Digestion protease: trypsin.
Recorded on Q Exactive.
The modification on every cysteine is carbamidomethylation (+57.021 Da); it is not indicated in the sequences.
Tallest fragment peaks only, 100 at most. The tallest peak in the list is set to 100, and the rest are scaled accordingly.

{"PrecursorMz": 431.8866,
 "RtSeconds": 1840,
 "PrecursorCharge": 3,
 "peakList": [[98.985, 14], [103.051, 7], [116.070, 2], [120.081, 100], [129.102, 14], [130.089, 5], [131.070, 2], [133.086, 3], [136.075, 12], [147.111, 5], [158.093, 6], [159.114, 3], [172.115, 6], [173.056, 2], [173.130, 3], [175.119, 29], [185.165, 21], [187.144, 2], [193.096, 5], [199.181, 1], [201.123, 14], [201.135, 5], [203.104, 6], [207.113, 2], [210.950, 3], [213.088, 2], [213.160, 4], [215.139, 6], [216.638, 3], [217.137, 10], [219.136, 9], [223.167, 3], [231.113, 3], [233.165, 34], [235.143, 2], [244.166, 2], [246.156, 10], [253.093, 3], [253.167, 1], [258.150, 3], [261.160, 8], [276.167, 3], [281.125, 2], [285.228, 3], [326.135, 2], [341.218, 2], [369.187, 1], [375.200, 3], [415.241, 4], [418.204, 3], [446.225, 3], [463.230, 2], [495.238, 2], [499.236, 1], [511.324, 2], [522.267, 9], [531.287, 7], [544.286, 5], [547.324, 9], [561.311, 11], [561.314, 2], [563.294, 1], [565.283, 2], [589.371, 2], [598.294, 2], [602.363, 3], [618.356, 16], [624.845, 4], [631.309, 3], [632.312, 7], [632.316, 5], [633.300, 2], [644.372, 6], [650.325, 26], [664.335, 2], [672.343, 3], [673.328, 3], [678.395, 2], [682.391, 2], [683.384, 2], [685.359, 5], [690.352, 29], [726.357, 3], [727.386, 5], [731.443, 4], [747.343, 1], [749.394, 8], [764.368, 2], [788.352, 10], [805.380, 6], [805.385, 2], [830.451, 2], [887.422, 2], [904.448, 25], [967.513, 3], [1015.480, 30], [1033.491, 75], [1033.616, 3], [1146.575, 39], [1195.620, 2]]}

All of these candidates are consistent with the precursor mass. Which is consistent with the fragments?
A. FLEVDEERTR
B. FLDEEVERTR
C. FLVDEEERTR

Answer: A

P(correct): 0.99
Peak labels: 120.081 -> immonium F, 158.093 -> y1-NH3, 175.119 -> y1, 216.638 -> y3 2+, 233.165 -> a2, 261.160 -> b2, 276.167 -> y2, 415.241 -> y3-NH3, 544.286 -> y4-NH3, 561.311 -> y4, 565.283 -> y9-NH3 2+, 672.343 -> y5-H2O, 673.328 -> y5-NH3, 690.352 -> y5, 788.352 -> y6-NH3, 805.380 -> y6, 887.422 -> y7-NH3, 904.448 -> y7, 1015.480 -> y8-H2O, 1033.491 -> y8, 1146.575 -> y9